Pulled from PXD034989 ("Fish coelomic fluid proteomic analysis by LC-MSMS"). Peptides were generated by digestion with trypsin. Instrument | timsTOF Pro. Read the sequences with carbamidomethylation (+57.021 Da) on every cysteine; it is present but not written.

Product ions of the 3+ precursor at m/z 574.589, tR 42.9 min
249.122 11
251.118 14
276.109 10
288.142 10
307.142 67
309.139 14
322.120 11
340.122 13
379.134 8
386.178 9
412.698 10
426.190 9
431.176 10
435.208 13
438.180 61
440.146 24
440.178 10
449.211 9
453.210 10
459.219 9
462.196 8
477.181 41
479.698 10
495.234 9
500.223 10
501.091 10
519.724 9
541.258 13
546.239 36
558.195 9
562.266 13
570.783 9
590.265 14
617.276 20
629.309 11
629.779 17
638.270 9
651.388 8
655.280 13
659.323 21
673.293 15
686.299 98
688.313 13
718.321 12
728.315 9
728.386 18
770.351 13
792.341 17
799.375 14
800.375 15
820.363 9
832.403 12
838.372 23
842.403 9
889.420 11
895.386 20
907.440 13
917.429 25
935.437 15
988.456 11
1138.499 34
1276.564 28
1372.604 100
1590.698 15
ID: MFAPHSDHITFMCK (confident)
Modifications: only the fixed ones
Calculated monoisotopic mass: 1720.7524 Da
Intensity explained: 43%
Bond coverage: 8 of 13
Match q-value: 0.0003
Order not fixed by the main ion series: F2-A3, S6-H8, T10-F11, C13-K14
Ions assigned:
y2	307.142
y3	438.180
y5	686.299
y6	799.375
y9	1138.499
y10++	638.270
y11	1372.604
y13	1590.698
b8++	462.196
y10-NH3++	629.779
a2	251.118
internal HSD	340.122
internal SDHI	453.210
internal HSDH	477.181